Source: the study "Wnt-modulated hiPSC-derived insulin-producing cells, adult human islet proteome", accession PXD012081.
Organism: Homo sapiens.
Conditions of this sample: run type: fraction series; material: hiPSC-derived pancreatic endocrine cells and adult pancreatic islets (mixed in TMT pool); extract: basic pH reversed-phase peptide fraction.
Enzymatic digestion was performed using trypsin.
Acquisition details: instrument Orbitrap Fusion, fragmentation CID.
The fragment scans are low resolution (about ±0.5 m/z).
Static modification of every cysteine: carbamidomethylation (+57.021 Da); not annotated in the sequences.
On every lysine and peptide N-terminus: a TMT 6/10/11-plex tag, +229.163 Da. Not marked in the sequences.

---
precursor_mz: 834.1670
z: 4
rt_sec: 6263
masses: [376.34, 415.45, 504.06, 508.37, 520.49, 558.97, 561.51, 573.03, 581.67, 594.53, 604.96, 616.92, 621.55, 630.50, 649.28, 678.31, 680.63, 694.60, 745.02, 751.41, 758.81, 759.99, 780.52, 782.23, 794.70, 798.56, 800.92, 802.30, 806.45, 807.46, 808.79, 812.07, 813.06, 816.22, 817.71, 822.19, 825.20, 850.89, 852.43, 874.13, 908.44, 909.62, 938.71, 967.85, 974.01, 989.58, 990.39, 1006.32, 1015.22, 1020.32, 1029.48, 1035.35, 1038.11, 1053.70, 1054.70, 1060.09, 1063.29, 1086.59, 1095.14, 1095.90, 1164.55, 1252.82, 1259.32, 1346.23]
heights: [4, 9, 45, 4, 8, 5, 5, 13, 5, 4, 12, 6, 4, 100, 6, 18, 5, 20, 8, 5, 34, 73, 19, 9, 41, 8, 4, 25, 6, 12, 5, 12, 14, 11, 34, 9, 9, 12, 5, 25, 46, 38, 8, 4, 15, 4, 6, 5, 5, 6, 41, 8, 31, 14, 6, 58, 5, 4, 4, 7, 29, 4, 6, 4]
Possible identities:
* GRAEGEWEDQEALDYFSDKESGK (99%)
Mods: only the fixed ones
Theoretical neutral mass: 3332.6406 Da
Precursor error: -0.5 ppm
Matched intensity: 59%
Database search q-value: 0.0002
Residues the ladder does not order: G1-E4, G5-W7, S21-G22
Marked peaks: y1 (376.34), y3 (520.49), y4 (649.28), y5++ (504.06), y6++ (561.51), y7++ (604.96), y8++ (678.31), y9++ (759.99), y10++ (817.71), y11++ (874.13), y13++ (974.01), y14++ (1038.11), y19++ (1346.23), b7++ (508.37), b8++ (573.03), b9++ (630.50), b10++ (694.60), b11++ (758.81), b12++ (794.70), b13++ (850.89), b14++ (908.44), b18++ (1164.55), y5-NH3 (989.58), y15-H2O++ (1086.59), b6++ or a2 (415.45)